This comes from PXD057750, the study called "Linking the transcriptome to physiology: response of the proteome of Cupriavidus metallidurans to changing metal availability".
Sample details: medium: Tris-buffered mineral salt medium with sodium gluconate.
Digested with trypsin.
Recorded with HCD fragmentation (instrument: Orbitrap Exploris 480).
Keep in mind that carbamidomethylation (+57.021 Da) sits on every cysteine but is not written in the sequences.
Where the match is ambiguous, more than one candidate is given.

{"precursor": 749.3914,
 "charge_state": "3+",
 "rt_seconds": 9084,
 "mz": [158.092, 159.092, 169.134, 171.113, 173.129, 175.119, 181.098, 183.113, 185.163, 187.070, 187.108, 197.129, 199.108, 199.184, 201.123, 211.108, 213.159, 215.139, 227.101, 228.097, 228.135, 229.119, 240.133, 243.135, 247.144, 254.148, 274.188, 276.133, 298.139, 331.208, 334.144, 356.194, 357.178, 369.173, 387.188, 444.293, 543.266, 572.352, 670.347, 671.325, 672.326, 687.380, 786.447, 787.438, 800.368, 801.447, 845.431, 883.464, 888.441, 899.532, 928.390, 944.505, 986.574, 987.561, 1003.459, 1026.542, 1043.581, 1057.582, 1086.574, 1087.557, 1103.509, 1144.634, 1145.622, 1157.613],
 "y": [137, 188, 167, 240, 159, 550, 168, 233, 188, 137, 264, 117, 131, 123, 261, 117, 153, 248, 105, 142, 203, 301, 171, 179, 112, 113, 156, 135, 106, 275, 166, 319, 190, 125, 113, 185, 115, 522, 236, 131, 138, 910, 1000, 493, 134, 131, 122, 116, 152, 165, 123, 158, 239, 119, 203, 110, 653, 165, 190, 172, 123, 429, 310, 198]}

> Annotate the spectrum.
y7: 786.45
y6: 687.38
y10: 1043.58
y1: 175.12
y5: 572.35
y11: 1144.63
b3: 356.19
y3: 331.21
int VT: 201.12
int LG: 171.11
y6-NH3: 670.35
int VT-H2O: 183.11
b2: 228.14
b8: 1003.46
int DQL: 357.18
imm. W: 159.09
int LV-CO: 185.16
y4: 444.29
y8: 899.53
int VT-CO: 173.13
y2: 274.19
int LV: 213.16
b7: 888.44
int AD: 187.07
y1-NH3: 158.09
int QF: 276.13
b6-NH3: 800.37
b2-NH3: 211.11
int ADVT: 387.19

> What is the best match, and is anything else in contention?
LNQWQFADVTGSLVDQLGVR, probability 99%

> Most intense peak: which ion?
m/z 786.447 is y7: the last 7 residues (VDQLGVR), charge 1+.

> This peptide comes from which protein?
Alkyl hydroperoxide reductase C (ahpC, Q1LLZ7), residues 102 to 121.

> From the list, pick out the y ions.
y1, y2, y3, y4, y5, y6, y7, y8, y10 and y11.

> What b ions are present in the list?
b2, b3, b7 and b8.